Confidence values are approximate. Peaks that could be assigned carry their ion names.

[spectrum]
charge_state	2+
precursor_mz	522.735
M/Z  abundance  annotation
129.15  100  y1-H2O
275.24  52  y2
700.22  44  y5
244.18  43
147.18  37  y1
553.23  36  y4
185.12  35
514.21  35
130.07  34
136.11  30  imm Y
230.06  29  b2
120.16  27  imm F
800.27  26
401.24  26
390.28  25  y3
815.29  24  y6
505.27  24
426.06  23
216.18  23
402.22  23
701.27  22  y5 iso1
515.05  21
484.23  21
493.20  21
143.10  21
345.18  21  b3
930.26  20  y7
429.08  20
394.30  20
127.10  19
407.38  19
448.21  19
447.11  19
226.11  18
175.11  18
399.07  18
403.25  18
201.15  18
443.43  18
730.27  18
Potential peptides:
1. NN[Deamidated]N[Deamidated]FYDKK (prob. 65%)
2. N[Deamidated]NN[Deamidated]FYDKK (prob. 30%)
The fragments leave the site open.
Measured neutral mass: 1043.455 Da

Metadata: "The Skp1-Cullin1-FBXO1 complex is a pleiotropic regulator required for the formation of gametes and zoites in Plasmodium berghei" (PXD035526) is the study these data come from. In terms of species, the sample is from Plasmodium berghei anka. Recorded for this sample: strain: ANKA; extract: anti-HA co-immunoprecipitation. Fragments were measured at unit resolution, so match them within 0.5 m/z.